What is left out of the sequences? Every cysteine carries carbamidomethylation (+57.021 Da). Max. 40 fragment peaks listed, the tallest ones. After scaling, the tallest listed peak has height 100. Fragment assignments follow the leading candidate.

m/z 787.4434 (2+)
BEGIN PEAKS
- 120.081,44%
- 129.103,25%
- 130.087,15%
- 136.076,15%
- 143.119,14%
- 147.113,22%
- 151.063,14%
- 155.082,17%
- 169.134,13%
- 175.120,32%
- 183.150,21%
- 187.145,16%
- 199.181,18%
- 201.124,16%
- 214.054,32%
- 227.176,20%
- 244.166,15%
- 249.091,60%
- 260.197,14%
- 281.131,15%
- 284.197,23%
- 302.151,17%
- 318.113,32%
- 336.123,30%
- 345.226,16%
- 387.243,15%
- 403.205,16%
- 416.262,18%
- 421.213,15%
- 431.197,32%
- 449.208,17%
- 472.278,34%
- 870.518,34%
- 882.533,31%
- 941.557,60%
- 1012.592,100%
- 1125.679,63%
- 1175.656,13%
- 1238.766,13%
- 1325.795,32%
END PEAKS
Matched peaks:
1012.592 y10
1125.679 y11
941.557 y9
249.091 b2
870.518 y8
431.197 b4-H2O
318.113 b3-H2O
175.120 y1
1325.795 y13
336.123 b3
227.176 internal LL
416.262 y4
199.181 internal LL-CO
449.208 b4
345.226 y3
201.124 internal SL
421.213 a4
1238.766 y12
Peptide matches: {"TM(ox)SLLAANNLLAGLR": "high"}
Calculated monoisotopic mass: 1572.8658 Da; Mass error: +4.1 ppm; Bonds covered: 9 of 14; Neutral mass: 1572.872 Da; Order not shown by the fragments: T1-M2, N8-L11, G13-L14

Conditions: Organism(s): Homo sapiens. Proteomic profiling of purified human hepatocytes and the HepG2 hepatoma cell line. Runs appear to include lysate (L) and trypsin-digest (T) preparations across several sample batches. The fragments were produced by HCD.